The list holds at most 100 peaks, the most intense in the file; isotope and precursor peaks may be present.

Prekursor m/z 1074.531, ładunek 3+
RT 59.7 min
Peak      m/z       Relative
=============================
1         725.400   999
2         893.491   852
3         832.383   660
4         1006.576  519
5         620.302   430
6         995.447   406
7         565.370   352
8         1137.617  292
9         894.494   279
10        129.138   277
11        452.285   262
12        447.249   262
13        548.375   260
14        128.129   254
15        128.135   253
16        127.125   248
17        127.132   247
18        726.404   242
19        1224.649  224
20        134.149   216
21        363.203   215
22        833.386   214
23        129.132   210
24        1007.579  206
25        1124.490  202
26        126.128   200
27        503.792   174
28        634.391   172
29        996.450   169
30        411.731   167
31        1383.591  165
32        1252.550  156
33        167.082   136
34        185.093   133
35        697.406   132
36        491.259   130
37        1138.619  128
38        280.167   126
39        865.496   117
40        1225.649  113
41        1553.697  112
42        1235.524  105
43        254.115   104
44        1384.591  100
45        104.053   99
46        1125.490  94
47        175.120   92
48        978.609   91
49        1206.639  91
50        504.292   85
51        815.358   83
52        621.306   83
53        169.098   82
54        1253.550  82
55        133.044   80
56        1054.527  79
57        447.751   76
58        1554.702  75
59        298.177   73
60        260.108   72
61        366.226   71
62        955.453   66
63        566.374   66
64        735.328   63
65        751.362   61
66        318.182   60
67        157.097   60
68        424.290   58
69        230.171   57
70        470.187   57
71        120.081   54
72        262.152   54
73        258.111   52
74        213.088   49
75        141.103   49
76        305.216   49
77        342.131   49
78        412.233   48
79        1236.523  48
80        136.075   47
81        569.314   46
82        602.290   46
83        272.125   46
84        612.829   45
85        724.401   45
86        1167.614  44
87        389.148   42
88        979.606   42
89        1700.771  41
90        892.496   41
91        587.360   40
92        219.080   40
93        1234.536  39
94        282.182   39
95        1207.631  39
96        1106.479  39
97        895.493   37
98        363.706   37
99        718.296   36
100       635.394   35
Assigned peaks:
175.120: y1 +R
262.152: y2 +S
363.203: y3 +T
491.259: y4 +Q
620.302: y5 +E
735.328: y6 +D
832.383: y7 +P
995.447: y8 +Y
1124.490: y9 +E
1252.550: y10 +Q
1383.591: y11 +M
1553.697: y13 +GL
1700.771: y14 +F
452.285: b1 +(tmtpro)-F
565.370: b2 +L
725.400: b3 +C(cam)
893.491: b5 +PA
1006.576: b6 +I
1137.617: b7 +M
1224.649: b8 +S
602.290: y5-H2O
718.296: y6-NH3
815.358: y7-NH3
1106.479: y9-H2O
1234.536: y10-H2O
1235.524: y10-NH3
1206.639: b8-H2O
424.290: a1
697.406: a3
865.496: a5
141.103: internal PA-CO
157.097: internal SP-CO
167.082: internal SP-H2O
169.098: internal PA
185.093: internal SP
213.088: internal PD
219.080: internal MS
254.115: internal SPS-H2O
258.111: internal QE
260.108: internal MQ
272.125: internal SPS
280.167: internal PSL-H2O
282.182: internal PAI
298.177: internal PSL
318.182: internal LFG
342.131: internal PDE
389.148: internal MQE
470.187: internal PDEQ
104.053: M immonium
120.081: F immonium
133.044: C(cam) immonium
136.075: Y immonium
305.216: cleaved tag
126.128: reporter
127.125: reporter
127.132: reporter
128.129: reporter
128.135: reporter
129.132: reporter
129.138: reporter
134.149: reporter
566.374: b2 iso1
621.306: y5 iso1
726.404: b3 iso1
833.386: y7 iso1
894.494: b5 iso1
895.493: b5 iso2
996.450: y8 iso1
1007.579: b6 iso1
1125.490: y9 iso1
1138.619: b7 iso1
1207.631: b8-H2O iso1
1225.649: b8 iso1
1236.523: y10-NH3 iso1
1253.550: y10 iso1
1384.591: y11 iso1
1554.702: y13 iso1
Matches:
#1 (tmtpro)-FLC(cam)PAIMSPSLFGLMQEYPDEQTSR, probability 0.99
Calculated monoisotopic mass: 3220.5568 Da
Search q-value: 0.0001
Source protein: Ras/Rap GTPase-activating protein SynGAP (Syngap1, F6SEU4)
Precursor neutral mass: 3220.571 Da
Residues the ladder does not order: P4-A5, P9-L11, G13-L14

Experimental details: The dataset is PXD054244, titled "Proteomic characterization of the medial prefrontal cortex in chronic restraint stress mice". The biological material was derived from Mus musculus. Sample details: material: medial prefrontal cortex. Proteins were proteolysed with trypsin. Acquisition instrument: Orbitrap Fusion Lumos.